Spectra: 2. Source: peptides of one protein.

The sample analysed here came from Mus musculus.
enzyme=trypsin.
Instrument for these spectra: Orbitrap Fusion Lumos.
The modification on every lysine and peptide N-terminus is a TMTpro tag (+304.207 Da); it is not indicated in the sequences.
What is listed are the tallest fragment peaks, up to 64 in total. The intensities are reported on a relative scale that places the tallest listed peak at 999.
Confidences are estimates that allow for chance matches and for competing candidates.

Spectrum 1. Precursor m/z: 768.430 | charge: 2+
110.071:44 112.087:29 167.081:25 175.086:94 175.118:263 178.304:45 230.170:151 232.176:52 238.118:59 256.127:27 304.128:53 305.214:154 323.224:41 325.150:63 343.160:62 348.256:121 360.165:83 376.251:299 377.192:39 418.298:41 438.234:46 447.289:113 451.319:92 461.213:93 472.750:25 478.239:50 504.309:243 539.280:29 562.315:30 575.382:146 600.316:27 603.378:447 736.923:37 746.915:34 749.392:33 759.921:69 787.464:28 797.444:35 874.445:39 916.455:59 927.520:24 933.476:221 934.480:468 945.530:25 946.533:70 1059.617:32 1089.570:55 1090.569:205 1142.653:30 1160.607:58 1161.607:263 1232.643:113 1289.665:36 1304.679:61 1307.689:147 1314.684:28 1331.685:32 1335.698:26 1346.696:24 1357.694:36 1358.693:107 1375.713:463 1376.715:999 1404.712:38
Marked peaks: b4 603.378; b1 376.251; y1 175.118; b3 504.309; y8 933.476; cleaved tag 305.214; a4 575.382; a1 348.256; b2 447.289; y3-NH3 461.213; y2-NH3 360.165; precursor-NH3²⁺ 759.921; int. PSAS 343.160; y8-NH3 916.455; int. PSA-H2O 238.118; y11 1160.607; y10 1089.570; y3 478.239; y2 377.192; y6 749.392; R-NH3 immonium 112.087; b6 787.464; int. PSA 256.127; b8 945.530; b8-H2O 927.520
Possible peptides:
  AAGVPSASITW(+15.99)R - 90%

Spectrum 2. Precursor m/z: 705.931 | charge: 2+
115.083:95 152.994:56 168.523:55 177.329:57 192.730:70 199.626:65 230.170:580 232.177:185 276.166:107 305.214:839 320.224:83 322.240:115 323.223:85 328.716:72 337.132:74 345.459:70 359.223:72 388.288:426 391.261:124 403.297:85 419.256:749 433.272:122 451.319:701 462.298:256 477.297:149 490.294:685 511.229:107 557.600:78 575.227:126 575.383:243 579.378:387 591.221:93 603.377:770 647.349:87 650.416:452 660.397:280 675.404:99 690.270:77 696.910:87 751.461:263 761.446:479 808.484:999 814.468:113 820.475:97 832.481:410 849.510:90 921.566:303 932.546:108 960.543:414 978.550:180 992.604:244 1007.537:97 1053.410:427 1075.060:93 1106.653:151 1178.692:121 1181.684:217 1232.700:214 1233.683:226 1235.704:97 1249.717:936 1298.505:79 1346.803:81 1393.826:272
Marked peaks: y5 808.484; cleaved tag 305.214; b3 603.377; b1 419.256; y1 451.319; b2 490.294; b5 761.446; y3 650.416; b7 960.543; b6 832.481; y2 579.378; y6 921.566; b4 660.397; y4 751.461; a2 462.298; y7 992.604; a3 575.383; a1 391.261; b6-H2O 814.468; a7 932.546
Possible peptides:
  NALGTAQK - 99%

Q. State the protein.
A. Basement membrane-specific heparan sulfate proteoglycan core protein (Hspg2, Q05793).